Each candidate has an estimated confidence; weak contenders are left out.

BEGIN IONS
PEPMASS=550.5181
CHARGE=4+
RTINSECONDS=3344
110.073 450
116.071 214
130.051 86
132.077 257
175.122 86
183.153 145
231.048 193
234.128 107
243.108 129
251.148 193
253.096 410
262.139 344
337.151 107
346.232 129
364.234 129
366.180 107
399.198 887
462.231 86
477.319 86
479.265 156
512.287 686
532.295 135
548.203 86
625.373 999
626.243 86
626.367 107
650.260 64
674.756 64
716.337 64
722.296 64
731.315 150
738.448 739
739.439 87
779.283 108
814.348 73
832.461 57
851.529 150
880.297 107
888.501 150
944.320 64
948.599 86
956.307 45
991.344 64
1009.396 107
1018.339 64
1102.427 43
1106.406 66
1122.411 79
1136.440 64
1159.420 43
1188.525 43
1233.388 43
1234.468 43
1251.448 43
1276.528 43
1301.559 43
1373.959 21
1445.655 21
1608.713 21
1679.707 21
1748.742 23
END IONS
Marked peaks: 262.14 y2 +DK | 399.20 y3 +H | 512.29 y4 +I | 625.37 y5 +L | 738.45 y6 +I | 851.53 y7 +L | 948.60 y8 +P | 243.11 b2 +NQ | 779.28 b4 +KC(+305.07) | 1136.44 b7 +ELD | 1251.45 b8 +D | 626.24 b8++ | 674.76 b9++ +P | 731.32 b10++ +L | 722.30 b10-H2O++ | 364.23 internal-LIH | 366.18 internal-IHD | 477.32 internal-ILIH | 110.07 immonium H
Candidate: NQKC(+305.07)ELDDPLILIHDK
Match confidence: highly likely, 85%
Modified residues: glutathionylation on C4
Monoisotopic mass: 2198.0348 Da
Error: +3.9 ppm
Share of listed intensity explained: 57%

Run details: Sample details: organism: Hordeum vulgare; strain: Golden Promise; material: embryo; extract: phosphopeptide enrichment (HAMMOC, titania). Cleavage enzyme: trypsin. Analysis was carried out on TripleTOF 5600.